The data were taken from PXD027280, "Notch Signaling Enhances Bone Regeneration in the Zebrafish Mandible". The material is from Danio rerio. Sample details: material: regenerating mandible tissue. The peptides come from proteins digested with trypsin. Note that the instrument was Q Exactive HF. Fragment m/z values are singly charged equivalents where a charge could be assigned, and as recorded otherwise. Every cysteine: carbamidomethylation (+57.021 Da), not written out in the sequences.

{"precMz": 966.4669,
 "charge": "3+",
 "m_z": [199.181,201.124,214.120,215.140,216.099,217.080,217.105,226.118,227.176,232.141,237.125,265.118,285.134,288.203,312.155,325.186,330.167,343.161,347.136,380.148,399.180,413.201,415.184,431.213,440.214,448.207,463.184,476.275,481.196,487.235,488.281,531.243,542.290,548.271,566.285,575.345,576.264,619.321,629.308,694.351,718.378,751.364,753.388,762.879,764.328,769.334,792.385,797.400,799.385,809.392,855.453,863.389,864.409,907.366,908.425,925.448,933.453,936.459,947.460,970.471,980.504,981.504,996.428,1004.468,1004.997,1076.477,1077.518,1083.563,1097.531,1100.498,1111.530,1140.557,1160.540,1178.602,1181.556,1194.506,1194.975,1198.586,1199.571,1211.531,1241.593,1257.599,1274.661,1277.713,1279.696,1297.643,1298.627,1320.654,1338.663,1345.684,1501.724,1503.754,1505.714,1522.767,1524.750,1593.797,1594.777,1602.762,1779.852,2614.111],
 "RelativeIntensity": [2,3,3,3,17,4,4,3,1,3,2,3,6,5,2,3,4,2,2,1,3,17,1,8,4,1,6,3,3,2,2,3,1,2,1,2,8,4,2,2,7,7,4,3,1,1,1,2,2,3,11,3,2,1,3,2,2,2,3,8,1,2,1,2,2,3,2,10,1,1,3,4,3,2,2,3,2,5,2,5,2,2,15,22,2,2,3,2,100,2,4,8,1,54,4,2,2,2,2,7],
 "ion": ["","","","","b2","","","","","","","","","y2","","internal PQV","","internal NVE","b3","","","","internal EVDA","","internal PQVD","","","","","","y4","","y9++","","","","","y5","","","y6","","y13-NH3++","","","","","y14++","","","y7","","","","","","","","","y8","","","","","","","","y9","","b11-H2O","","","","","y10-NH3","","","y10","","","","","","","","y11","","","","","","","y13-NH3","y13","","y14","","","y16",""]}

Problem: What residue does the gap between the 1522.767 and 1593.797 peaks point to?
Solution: It works out to 71.030, which fits alanine (A) (residue mass 71.037).

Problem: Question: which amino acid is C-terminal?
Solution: R, that is, arginine.

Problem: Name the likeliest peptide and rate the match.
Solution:
1. SQMSGSVNVEVDAAPQVDLN(+0.98)HVMAEIR, 0.99

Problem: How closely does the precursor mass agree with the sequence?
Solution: Referenced to the computed m/z of 966.4638, the error is +3.2 ppm.

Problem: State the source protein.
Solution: Keratin 15 (krt15, B0UYS0), residues 254 to 280.

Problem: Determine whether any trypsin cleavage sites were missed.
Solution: None present.

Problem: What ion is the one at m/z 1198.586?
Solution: m/z 1198.586 is labelled y10, which refers to the last 10 residues (DLNHVMAEIR), charge 1+.